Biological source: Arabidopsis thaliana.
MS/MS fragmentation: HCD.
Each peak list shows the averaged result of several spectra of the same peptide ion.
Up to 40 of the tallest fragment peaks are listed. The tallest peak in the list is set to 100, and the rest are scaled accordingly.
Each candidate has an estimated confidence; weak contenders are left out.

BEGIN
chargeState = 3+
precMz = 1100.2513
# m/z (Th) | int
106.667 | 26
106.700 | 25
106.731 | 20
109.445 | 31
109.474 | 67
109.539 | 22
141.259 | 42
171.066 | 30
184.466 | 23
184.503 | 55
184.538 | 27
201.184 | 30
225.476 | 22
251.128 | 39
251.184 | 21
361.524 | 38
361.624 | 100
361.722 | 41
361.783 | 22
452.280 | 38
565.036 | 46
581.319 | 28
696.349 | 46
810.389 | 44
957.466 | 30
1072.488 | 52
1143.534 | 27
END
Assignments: 452.280 is b1 +[+304.2054]-F, 581.319 is b2 +E, 696.349 is b3 +D, 810.389 is b4 +N, 957.466 is b5 +F, 1072.488 is b6 +D, 1143.534 is b7 +A
Assignment: [+304.2054]-FEDNFDATSNLNVMVTPTDK[+304.2054]K[+304.2054] [high]
Mods: an iTRAQ 8-plex tag on the N-terminus, an iTRAQ 8-plex tag on K20 and an iTRAQ 8-plex tag on K21
Monoisotopic mass: 3297.7319 Da
Explained intensity: 27%
Cleavages seen: 7 of 20
Organism: Arabidopsis thaliana
Order taken from the database: T8-K21